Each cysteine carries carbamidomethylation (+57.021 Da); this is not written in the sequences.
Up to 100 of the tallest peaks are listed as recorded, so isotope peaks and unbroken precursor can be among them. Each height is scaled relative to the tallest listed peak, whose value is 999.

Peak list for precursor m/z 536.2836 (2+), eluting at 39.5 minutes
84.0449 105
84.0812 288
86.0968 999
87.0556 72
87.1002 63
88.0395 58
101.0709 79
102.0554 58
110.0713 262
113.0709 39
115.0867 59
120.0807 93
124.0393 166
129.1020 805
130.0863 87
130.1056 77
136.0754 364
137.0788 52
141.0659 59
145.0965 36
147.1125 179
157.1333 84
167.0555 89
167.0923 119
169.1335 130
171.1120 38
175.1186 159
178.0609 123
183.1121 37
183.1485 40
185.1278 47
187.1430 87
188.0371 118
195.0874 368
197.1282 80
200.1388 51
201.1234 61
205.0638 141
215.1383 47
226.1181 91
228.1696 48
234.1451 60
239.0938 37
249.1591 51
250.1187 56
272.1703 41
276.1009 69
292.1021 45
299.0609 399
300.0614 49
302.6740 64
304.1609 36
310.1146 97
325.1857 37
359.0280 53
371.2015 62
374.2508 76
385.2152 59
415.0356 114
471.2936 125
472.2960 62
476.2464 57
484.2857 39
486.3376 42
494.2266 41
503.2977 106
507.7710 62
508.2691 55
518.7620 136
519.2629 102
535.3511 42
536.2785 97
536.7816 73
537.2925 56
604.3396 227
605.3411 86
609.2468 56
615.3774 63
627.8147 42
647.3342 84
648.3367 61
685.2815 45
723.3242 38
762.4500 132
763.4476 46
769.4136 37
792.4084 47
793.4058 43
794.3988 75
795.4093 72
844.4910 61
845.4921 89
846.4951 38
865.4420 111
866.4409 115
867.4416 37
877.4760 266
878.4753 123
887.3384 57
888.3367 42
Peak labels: 175.12 -> y1 +R; 486.34 -> y4 +VIV; 615.38 -> y5 +E; 762.45 -> y6 +F; 877.48 -> y7 +D; 507.77 -> y8++ +H; 195.09 -> b2 +GH; 310.11 -> b3 +D; 292.10 -> b3-H2O; 167.09 -> a2; 536.28 -> parent++; 84.04 -> immonium E-H2O; 86.10 -> immonium L/I; 88.04 -> immonium D; 102.06 -> immonium E; 110.07 -> immonium H; 120.08 -> immonium F; 87.10 -> immonium L/I isotope; 508.27 -> y8++ isotope; 536.78 -> parent++ isotope; 763.45 -> y6 isotope; 878.48 -> y7 isotope
Possible peptides:
- GHDFEVIVR [0.99]
PTMs: none; Calculated mass: 1070.5509 Da; Explained intensity: 32%; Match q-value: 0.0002; Observed mass: 1070.553 Da; Order taken from the database: V6-V8
Apparently also in the isolation window: GM(ox)AFTIEER [z=2] - 205.06 -> b2; 276.10 -> b3; 304.16 -> y2; 647.33 -> y5; 794.40 -> y6; 865.44 -> y7

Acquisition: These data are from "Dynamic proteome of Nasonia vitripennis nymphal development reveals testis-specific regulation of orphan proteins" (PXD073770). The sample analysed here came from Nasonia vitripennis. The proteins underwent trypsin digestion. The spectra were recorded on Q Exactive HF.